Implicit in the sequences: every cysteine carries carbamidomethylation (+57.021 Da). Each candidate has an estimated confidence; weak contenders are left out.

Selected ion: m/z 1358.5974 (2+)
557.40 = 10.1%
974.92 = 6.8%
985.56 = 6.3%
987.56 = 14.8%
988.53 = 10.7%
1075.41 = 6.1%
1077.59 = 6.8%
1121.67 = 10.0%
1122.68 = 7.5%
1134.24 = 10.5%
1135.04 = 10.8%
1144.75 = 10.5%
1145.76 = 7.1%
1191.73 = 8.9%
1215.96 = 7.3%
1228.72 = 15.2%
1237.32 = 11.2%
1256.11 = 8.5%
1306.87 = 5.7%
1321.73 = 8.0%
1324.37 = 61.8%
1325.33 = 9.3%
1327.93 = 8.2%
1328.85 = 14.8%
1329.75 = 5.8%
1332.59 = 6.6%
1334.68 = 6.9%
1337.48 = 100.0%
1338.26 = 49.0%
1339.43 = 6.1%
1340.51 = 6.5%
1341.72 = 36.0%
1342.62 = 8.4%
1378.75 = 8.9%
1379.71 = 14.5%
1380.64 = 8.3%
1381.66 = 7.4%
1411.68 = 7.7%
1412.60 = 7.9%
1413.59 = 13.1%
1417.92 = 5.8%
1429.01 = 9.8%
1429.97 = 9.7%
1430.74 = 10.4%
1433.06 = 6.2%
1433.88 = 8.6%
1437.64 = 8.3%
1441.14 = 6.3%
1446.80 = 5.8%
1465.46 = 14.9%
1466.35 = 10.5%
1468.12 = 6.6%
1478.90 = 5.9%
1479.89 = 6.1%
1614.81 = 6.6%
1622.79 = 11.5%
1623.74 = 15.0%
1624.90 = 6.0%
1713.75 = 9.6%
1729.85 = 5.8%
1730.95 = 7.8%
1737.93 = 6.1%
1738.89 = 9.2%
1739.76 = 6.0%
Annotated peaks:
- y5, 557.40
- y9, 987.56
- y12 +FED, 1378.75
- y14 +MI, 1622.79
- y15 +D, 1737.93
- y20 2+, 1134.24
- y21 2+ +D, 1191.73
- b13, 1614.81
- b14 +D, 1729.85
- b21 2+, 1237.32
- b9-NH3, 1077.59
- b11-NH3, 1321.73
- y9 isotope, 988.53
Peptide matches: {"[Carbamyl]-YKDSAQKDDMIFEDCGNVPSEPK": "35%", "none of these": "65%"}

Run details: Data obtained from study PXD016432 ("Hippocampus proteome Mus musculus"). In terms of species, the sample is from Mus musculus. Enzymatic digestion was performed using trypsin. Acquisition details: instrument Orbitrap Fusion ETD, fragmentation CID. MS2 resolution: low (0.5 m/z tolerance).